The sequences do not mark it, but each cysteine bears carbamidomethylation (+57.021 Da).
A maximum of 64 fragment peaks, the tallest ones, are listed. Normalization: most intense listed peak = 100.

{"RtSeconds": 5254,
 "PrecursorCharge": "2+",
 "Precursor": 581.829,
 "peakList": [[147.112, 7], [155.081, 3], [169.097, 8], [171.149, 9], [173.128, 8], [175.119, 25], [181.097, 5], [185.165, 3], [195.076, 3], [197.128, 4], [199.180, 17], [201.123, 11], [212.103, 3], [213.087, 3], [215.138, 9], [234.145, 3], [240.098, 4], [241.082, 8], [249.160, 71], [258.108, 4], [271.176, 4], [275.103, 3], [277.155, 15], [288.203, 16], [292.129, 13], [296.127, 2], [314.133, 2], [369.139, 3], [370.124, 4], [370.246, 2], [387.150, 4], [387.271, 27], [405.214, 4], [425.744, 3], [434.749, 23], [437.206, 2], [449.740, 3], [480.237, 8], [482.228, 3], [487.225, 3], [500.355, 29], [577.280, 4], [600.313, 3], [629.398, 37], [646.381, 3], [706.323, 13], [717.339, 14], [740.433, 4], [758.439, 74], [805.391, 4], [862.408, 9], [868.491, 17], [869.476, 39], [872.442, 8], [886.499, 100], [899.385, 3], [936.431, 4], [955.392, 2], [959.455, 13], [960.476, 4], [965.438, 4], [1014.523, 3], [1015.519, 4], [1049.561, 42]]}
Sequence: IYQEEIVLR
Estimated confidence: 0.99
PTMs: none
Elemental formula: C53H87N13O16
Calculated monoisotopic mass: 1161.6394 Da
Share of listed intensity explained: 71%
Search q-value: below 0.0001
Species: Bdellovibrio bacteriovorus
Observed mass: 1161.643 Da
What each peak is: 175.119 y1 | 240.098 int(QE-H2O) | 249.160 a2 | 258.108 int(QE) | 271.176 y2-NH3 | 277.155 b2 | 288.203 y2 | 292.129 int(YQ) | 369.139 int(QEE-H2O) | 370.246 y3-NH3 | 387.150 int(QEE) | 387.271 y3 | 405.214 b3 | 434.749 y7-H2O^2 | 500.355 y4 | 629.398 y5 | 740.433 y6-H2O | 758.439 y6 | 868.491 y7-H2O | 869.476 y7-NH3 | 886.499 y7 | 1049.561 y8
Further peaks fit a co-eluting peptide: VVDSTLGNPGVEECIR/3 at m/z 582.29, with 577.280 y4 | 706.323 y5 | 805.391 y6 | 862.408 y7 | 959.455 y8

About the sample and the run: Conditions of this sample: organism: Bdellovibrio bacteriovorus; material: cells; extract: whole cell extract; method: Q Exactive, HCD, 120 min gradient. Proteins were subjected to digestion with trypsin. Precursor fragmentation: HCD.